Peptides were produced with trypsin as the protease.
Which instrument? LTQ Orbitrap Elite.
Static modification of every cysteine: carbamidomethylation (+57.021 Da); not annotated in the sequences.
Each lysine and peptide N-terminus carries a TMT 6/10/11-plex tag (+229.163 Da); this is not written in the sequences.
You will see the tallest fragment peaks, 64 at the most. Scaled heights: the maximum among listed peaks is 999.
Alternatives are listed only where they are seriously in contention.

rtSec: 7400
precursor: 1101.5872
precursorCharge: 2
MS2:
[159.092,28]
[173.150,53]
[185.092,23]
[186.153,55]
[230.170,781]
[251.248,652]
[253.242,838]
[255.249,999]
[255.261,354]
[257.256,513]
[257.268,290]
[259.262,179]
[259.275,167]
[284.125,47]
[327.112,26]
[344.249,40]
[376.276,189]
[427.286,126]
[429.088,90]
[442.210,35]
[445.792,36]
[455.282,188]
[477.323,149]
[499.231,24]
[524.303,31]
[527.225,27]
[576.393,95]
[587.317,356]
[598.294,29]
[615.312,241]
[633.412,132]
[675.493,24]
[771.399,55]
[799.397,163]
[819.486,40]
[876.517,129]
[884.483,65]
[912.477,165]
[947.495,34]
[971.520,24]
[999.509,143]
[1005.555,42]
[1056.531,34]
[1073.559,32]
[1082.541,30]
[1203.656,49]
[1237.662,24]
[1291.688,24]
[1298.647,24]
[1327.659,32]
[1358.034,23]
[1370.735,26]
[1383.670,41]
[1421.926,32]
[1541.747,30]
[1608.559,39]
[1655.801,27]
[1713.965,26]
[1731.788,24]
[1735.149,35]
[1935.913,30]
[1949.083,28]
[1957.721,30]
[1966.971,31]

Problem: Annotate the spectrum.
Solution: 376.276 = y1 +K; 477.323 = y2 +T; 576.393 = y3 +V; 633.412 = y4 +G; 819.486 = y5 +W; 876.517 = y6 +G; 1005.555 = y7 +E; 1203.656 = y9 +TP; 455.282 = b2 +PQ; 615.312 = b3 +C; 799.397 = b5 +PS; 912.477 = b6 +L; 999.509 = b7 +S; 1383.670 = b11; 1082.541 = b8-H2O; 427.286 = a2; 587.317 = a3; 771.399 = a5; 884.483 = a6; 971.520 = a7; 284.125 = PEG internal; 527.225 = PEGWG internal; 159.092 = immonium W; 230.170 = intact tag

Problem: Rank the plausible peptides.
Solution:
- PQCPSLSTPEGWGVTK (secure, 99%)

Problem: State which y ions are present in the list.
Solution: y1, y2, y3, y4, y5, y6, y7 and y9.

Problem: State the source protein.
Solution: Betaine--homocysteine S-methyltransferase 1-like (A0A3Q2CUE2), residues 355 to 370 (not unique: other genes encoding it, 2).

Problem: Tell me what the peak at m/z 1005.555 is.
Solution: The m/z 1005.555 peak is y7, meaning the last 7 residues (EGWGVTK), charge 1+.

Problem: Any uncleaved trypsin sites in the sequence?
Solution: No site was missed.